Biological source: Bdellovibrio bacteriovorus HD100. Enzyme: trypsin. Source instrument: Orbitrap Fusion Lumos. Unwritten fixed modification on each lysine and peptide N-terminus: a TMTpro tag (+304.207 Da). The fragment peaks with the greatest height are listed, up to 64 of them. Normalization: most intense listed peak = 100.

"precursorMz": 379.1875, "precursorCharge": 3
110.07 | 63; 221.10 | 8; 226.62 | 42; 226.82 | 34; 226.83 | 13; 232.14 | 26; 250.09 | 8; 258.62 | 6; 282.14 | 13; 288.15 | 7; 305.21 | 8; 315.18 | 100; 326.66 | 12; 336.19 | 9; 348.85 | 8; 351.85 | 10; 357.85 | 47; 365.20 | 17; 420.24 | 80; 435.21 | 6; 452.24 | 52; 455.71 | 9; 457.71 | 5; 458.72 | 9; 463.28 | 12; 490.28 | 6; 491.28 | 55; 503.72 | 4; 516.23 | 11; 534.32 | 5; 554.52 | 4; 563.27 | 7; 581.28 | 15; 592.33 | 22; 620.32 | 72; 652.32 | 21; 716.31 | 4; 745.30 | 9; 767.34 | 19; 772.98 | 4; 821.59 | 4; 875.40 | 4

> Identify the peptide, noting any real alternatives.
DAEHM(ox)GR
Estimated confidence: highly likely
Alternatives: none found

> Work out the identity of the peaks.
ion	m/z
y3-CH4SO	315.18
b1	420.24
b3	620.32
imm H	110.07
b2	491.28
y4-CH4SO	452.24
prec-CH4SO(3+)	357.85
y4-CH4SO(2+)	226.62
y2	232.14
a3	592.33
y6-CH4SO	652.32
y5-CH4SO	581.28
a2	463.28
y4	516.23
cleaved tag	305.21
y4(2+)	258.62
y6	716.31